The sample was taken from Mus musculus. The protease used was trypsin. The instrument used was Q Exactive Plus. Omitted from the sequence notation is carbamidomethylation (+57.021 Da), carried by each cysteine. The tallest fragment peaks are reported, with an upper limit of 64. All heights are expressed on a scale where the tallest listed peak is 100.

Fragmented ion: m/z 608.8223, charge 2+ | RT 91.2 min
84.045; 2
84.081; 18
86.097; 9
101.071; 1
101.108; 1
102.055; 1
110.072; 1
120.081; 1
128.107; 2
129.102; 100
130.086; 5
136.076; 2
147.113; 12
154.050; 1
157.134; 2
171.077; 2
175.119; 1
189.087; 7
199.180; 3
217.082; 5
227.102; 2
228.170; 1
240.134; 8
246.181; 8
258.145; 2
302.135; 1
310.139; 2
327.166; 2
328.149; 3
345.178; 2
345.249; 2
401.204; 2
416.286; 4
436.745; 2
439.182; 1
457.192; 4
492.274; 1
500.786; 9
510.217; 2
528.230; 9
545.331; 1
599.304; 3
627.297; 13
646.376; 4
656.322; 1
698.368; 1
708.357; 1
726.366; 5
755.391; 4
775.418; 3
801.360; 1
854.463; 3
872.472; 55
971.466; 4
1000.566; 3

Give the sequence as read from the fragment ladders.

The precursor has m/z 608.8223 and charge 2+, which gives a neutral mass of 1215.630 Da.

We read the y series from the C-terminus, starting from water plus a proton (19.018):
y1 147.113: +128.095 = K
y2 246.181: +99.068 = V
y3 345.249: +99.068 = V
y4 416.286: +71.037 = A
y5 545.331: +129.045 = E
y6 646.376: +101.045 = T
y7 775.418: +129.042 = E
y8 872.472: +97.054 = P
y9 1000.566: +128.094 = K
Beyond the last y ion, up to the whole peptide (MH+): 216.07 = a gap that could be D + T, or E + S

b ions read from the N-terminal end; the starting point is a proton (1.007):
b2 217.082: +216.075 = a gap that could be D + T, or E + S
b3 345.178: +128.096 = K
b? 801.360: +456.182 = a gap of unknown composition
b? 971.466: +170.106 = a gap that could be A + V, or G + L/I
From the last b ion up to MH+ less water: 227.16 = a gap that could be K + V

Result: [gap 216.075]KPETEAVVK, incomplete where a mass is shown.

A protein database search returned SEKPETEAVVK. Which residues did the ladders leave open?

216.075 = SE (calculated 216.075)
Whole peptide: calculated 1215.635 Da, measured 1215.630.

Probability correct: 99%
Interpreted peaks: 84.045 [immonium E-H2O] | 84.081 [immonium K-NH3] | 101.108 [immonium K] | 102.055 [immonium E] | 129.102 [y1-H2O] | 130.086 [y1-NH3] | 147.113 [y1] | 189.087 [a2] | 217.082 [b2] | 228.170 [y2-H2O] | 246.181 [y2] | 302.135 [internal TEA] | 327.166 [b3-H2O] | 328.149 [b3-NH3] | 345.178 [b3] | 345.249 [y3] | 401.204 [internal TEAV] | 416.286 [y4] | 457.192 [internal PETE] | 492.274 [y9-NH3^2] | 500.786 [y9^2] | 528.230 [internal PETEA] | 545.331 [y5] | 627.297 [internal PETEAV] | 646.376 [y6] | 775.418 [y7] | 801.360 [b7] | 854.463 [y8-H2O] | 872.472 [y8] | 971.466 [b9] | 1000.566 [y9]